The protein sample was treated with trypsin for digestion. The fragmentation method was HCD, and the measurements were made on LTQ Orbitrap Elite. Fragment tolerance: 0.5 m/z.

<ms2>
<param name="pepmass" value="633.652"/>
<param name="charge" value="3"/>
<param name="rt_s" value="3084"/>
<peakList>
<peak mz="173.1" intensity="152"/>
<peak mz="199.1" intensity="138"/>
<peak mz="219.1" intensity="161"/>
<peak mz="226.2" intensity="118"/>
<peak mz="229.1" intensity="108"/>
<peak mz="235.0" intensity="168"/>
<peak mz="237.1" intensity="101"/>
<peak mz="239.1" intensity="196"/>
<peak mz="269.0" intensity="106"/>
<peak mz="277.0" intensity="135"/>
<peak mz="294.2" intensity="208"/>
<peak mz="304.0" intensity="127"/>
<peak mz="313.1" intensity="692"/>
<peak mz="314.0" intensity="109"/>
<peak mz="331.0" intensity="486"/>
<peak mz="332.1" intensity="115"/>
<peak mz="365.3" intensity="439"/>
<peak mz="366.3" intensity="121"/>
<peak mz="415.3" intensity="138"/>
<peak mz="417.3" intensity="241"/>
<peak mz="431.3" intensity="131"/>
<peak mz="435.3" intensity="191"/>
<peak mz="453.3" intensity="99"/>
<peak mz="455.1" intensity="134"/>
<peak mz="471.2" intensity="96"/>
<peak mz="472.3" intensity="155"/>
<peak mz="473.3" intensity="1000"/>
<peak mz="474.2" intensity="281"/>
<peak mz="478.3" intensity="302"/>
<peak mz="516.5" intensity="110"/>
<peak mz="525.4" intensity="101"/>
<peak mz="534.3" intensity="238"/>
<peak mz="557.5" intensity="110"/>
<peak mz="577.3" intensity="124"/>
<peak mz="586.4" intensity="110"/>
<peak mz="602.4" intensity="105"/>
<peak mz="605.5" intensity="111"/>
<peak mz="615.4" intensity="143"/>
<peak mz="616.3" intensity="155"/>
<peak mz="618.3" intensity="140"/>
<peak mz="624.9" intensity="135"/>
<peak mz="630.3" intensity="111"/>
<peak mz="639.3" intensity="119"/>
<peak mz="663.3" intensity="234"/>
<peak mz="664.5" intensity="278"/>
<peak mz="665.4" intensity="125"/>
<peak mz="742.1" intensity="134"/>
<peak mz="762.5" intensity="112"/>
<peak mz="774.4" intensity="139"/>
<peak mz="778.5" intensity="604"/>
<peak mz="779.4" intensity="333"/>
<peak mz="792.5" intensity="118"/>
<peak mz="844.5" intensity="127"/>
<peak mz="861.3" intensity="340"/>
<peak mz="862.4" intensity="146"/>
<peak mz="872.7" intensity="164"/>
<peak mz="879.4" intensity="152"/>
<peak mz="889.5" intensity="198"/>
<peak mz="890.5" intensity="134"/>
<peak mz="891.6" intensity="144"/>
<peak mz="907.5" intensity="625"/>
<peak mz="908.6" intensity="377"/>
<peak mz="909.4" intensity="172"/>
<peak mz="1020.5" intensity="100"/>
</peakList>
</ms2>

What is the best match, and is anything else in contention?
M(ox)SSIVEESIENSVLAFK
How sure: near certain

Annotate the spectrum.
235.0 b2, 294.2 y2, 365.3 y3, 366.3 y3 13C, 417.3 b4-H2O, 435.3 b4, 478.3 y4, 534.3 b5, 577.3 y5, 618.3 b11++, 663.3 b6, 664.5 y6, 665.4 y6 13C, 774.4 b7-H2O, 778.5 y7, 779.4 y7 13C, 792.5 b7, 879.4 b8, 907.5 y8, 908.6 y8 13C, 1020.5 y9

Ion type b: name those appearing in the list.
b2, b4, b5, b6, b7, b8 and b11.

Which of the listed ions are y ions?
y2, y3, y4, y5, y6, y7, y8 and y9.

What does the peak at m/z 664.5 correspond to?
m/z 664.5, ion y6, the last 6 residues (SVLAFK), charge 1+.